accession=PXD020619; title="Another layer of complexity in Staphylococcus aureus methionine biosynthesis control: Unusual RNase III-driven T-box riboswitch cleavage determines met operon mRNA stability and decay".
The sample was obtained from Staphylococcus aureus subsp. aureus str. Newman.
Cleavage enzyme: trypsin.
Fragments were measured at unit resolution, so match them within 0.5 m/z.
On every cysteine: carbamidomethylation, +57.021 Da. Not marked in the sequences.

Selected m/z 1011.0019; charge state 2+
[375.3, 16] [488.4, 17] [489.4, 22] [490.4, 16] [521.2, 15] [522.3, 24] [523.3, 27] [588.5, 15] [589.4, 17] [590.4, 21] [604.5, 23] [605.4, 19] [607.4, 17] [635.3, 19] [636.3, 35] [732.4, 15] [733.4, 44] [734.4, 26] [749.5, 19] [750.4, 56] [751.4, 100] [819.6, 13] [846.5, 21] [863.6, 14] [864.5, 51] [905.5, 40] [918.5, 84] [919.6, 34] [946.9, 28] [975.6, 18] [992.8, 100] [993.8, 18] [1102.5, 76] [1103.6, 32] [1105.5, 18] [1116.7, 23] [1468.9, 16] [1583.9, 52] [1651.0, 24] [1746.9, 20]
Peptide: RVDGTFNDSLSYLDYKK - 0.90
Chemical formula: C90H137N23O30; Share of listed intensity explained: 17%; Bond coverage: 6 of 16; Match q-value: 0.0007; Protein: Amino acid ABC transporter, amino acid-binding protein (NWMN_2313, A0A0H3KAB2); Protein positions: 179-195; Organism: Staphylococcus aureus
Ions assigned:
[375.3, 16][?] [488.4, 17][?] [489.4, 22][?] [490.4, 16][?] [521.2, 15][?] [522.3, 24][?] [523.3, 27][?] [588.5, 15][?] [589.4, 17][?] [590.4, 21][?] [604.5, 23][?] [605.4, 19][?] [607.4, 17][?] [635.3, 19][?] [636.3, 35][?] [732.4, 15][?] [733.4, 44][?] [734.4, 26][?] [749.5, 19][?] [750.4, 56][?] [751.4, 100][?] [819.6, 13][?] [846.5, 21][?] [863.6, 14][?] [864.5, 51][?] [905.5, 40][b8] [918.5, 84][?] [919.6, 34][?] [946.9, 28][?] [975.6, 18][b9-NH3] [992.8, 100][?] [993.8, 18][?] [1102.5, 76][?] [1103.6, 32][?] [1105.5, 18][b10] [1116.7, 23][y9] [1468.9, 16][b13] [1583.9, 52][b14] [1651.0, 24][y14] [1746.9, 20][b15]